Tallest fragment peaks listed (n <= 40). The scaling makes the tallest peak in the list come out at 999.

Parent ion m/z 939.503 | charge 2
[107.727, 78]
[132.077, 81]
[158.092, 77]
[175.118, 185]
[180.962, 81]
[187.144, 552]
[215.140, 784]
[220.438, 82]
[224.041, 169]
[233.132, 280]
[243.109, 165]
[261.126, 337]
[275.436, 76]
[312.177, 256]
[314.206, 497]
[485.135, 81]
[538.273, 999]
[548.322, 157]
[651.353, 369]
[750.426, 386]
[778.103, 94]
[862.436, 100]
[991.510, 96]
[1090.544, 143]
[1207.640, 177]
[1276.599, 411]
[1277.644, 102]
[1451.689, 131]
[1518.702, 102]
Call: TIVLDETDQLVLPEHR, near certain
Formula: C82H136N22O28; Theoretical neutral mass: 1876.9894 Da; Cleavages seen: 9 of 15; Protein match: Probable ATP-dependent RNA helicase YfmL (yfmL, O34750); Location: 149-164; Observed mass: 1876.991 Da
Peak assignments: {"158.092": "y1-NH3", "175.118": "y1", "187.144": "a2", "215.140": "b2", "312.177": "y2", "314.206": "b3", "538.273": "y4", "651.353": "y5", "750.426": "y6", "1207.640": "y10", "1451.689": "y12"}

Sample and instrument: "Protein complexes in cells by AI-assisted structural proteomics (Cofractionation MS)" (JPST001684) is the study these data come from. The sample originates from Bacillus subtilis subsp. subtilis str. 168. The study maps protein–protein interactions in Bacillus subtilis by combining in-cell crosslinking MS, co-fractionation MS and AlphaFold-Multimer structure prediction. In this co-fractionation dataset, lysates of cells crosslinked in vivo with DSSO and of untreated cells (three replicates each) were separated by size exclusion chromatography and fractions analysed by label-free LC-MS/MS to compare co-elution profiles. The peptides come from proteins digested with trypsin. The experiment used Q Exactive as its mass spectrometer.